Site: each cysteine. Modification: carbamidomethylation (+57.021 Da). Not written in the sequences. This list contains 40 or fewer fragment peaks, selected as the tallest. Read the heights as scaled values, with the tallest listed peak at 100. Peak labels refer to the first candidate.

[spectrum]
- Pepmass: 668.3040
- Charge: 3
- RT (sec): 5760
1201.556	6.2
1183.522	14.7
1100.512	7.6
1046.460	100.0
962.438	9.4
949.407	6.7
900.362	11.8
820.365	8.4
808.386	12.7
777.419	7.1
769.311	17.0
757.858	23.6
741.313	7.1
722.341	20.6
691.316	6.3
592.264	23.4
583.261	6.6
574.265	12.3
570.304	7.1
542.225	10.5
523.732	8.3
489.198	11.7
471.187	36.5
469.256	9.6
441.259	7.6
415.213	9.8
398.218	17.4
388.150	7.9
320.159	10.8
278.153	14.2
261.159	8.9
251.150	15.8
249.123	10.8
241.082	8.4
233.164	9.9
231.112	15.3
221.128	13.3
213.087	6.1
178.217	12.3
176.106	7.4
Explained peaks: {"a2": 213.087, "internal-FT-28": 221.128, "internal-FT-18": 231.112, "internal-FL-28": 233.164, "b2": 241.082, "internal-FT": 249.123, "internal-LH": 251.150, "internal-FL": 261.159, "y2": 278.153, "internal-FTA": 320.159, "b3": 388.150, "internal-FLH": 398.218, "y3": 415.213, "internal-AFLH": 469.256, "b4-18": 471.187, "b4": 489.198, "y8^2+": 523.732, "b5-18": 542.225, "b10-18^2+": 583.261, "y5": 691.316, "y11^2+": 722.341, "y12^2+": 757.858, "internal-PEEFEH": 769.311, "y13^2+": 808.386, "y6": 820.365, "y7": 949.407, "y8": 1046.460}
Top candidate: (-18.01)-EEFTAFLHPEEFEHMK (75%)

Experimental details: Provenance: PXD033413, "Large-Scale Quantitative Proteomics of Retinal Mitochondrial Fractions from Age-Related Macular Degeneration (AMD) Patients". The sample derives from Homo sapiens. The sample: material: retinal pigment epithelium, organelle-enriched fraction; clinical group: no AMD (Minnesota Grading System stage 1). enzyme=trypsin. The experiment used Orbitrap Fusion Lumos as its mass spectrometer.